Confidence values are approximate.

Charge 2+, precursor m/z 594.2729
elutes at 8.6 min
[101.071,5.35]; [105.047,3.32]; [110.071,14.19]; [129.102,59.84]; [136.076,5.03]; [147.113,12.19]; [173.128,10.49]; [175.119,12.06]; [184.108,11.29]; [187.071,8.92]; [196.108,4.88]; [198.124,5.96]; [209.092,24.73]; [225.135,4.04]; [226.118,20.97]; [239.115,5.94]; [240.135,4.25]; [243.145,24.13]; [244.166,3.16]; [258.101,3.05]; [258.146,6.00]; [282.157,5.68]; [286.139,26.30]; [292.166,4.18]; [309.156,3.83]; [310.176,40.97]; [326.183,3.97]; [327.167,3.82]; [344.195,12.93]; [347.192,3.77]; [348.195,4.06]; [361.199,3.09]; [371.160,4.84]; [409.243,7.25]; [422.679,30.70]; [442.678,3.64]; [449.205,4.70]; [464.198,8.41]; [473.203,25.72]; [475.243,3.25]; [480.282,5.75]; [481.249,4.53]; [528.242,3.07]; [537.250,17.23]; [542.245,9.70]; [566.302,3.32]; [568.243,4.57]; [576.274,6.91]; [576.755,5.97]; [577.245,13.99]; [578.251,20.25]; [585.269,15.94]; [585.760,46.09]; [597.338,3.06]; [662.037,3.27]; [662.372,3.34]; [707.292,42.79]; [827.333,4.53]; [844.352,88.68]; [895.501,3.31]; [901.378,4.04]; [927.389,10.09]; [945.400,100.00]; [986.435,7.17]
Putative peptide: NKTHECNWR (0.99)
Chemical formula: C49H74N18O15S; Mass error: +0.9 ppm; Intensity explained: 59%; Protein match: HNH Cas9-type domain-containing protein (Amuc_2010, B2UP49); Protein's organism: Akkermansia muciniphila; Precursor neutral mass: 1186.531 Da
Explained peaks: 110.071 is immonium H | 175.119 is y1 | 225.135 is b2-H2O | 226.118 is b2-NH3 | 239.115 is internal TH | 243.145 is b2 | 326.183 is b3-H2O | 327.167 is b3-NH3 | 344.195 is b3 | 361.199 is y2 | 422.679 is y6²⁺ | 464.198 is y7-H2O²⁺ | 473.203 is y7²⁺ | 475.243 is y3 | 481.249 is b4 | 528.242 is y8-H2O²⁺ | 537.250 is y8²⁺ | 578.251 is y4 | 585.269 is precursor-H2O²⁺ | 585.760 is precursor-NH3²⁺ | 707.292 is y5 | 844.352 is y6 | 927.389 is y7-H2O | 945.400 is y7

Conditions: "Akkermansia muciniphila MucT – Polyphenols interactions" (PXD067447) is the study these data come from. The specimen is from Akkermansia muciniphila ATCC BAA-835. The enzyme used for digestion was trypsin. Tandem mass spectra were obtained on Orbitrap Exploris 480 by means of HCD fragmentation.